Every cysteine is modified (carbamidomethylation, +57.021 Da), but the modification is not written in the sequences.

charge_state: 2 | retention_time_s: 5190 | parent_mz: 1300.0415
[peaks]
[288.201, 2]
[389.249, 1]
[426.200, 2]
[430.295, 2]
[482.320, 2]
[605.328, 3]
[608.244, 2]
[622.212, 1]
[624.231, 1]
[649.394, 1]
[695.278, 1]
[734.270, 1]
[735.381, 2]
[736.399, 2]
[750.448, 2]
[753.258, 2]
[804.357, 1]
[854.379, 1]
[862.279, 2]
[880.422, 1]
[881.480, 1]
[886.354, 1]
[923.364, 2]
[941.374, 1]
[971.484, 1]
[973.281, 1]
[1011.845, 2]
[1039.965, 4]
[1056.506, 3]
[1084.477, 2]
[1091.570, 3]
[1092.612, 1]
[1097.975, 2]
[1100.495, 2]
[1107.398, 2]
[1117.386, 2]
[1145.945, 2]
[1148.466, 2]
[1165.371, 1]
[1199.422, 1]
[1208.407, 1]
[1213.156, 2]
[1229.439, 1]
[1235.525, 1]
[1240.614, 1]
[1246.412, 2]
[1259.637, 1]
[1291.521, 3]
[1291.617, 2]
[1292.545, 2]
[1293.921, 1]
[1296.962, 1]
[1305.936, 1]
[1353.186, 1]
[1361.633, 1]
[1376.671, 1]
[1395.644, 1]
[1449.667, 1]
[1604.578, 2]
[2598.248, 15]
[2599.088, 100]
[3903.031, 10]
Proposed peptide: EFMDTM(ox)LGDCSGNEDMTFLTLR
Conf.: 55%
Alternatives: EFM(ox)DTMLGDCSGNEDMTFLTLR [35%]
Matched peaks (best match):
prec-NH3++ 1291.521
b6-H2O 753.258
y2 288.201
y6 750.448
b8-H2O 923.364
y7 881.480
b8 941.374
y3 389.249
b5 624.231
y5 649.394
y21++ 1235.525

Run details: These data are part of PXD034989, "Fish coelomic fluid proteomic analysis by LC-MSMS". Proteins were digested with trypsin. The mass spectrometer used for acquisition was timsTOF Pro.